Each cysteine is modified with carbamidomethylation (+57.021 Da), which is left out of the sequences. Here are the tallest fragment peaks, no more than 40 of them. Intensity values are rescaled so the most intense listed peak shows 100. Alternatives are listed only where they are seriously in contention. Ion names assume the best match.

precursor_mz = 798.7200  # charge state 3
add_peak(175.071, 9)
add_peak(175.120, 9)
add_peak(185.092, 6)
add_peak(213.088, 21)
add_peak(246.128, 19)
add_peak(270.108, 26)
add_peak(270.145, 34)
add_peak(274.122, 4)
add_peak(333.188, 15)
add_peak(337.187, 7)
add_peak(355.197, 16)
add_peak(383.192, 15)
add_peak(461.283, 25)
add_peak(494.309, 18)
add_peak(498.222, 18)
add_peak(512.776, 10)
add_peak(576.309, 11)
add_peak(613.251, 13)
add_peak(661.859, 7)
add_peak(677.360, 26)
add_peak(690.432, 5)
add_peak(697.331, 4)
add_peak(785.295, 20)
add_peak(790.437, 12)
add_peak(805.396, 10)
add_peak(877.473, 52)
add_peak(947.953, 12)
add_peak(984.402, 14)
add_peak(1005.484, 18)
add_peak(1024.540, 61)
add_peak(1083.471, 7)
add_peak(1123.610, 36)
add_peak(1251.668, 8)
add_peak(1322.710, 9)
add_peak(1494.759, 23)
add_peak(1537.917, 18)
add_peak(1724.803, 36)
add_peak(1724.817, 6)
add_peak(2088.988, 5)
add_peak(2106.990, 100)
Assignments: {"2106.990": "y20", "1024.540": "y9", "877.473": "y8", "1123.610": "y10", "1724.803": "y16", "270.145": "b3-H2O", "270.108": "int PDG", "677.360": "y6", "461.283": "y4", "1494.759": "y14", "213.088": "int PD", "1005.484": "y19^2", "498.222": "int PDGID", "333.188": "y3", "383.192": "int LPDG", "613.251": "int PDGIDD", "790.437": "y7", "947.953": "y18^2", "576.309": "y5", "805.396": "y15^2", "512.776": "y9^2", "175.071": "b2", "175.120": "y1", "1322.710": "y12", "1251.668": "y11", "661.859": "y12^2", "185.092": "int PD-CO", "2088.988": "y20-H2O"}
Likeliest peptide: SSLPDGIDDGDAQVFSLTDKGTR
Est. probability: 0.99
Other contenders: none close
PTMs: none
Error: +1.5 ppm
Matched intensity: 82%
Organism: Nitrososphaera viennensis
Precursor neutral mass: 2393.138 Da

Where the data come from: Taxonomy: Nitrososphaera viennensis EN76. Experimental condition: strain: EN76; material: cells; treatment: copper limitation (TETA chelator); time: 13 days; extract: TRIzol protein extract. Peptides were generated by digestion with trypsin. Acquisition was done on Q Exactive Plus. Where isotope peaks gave a fragment's charge, it was converted to its singly charged m/z.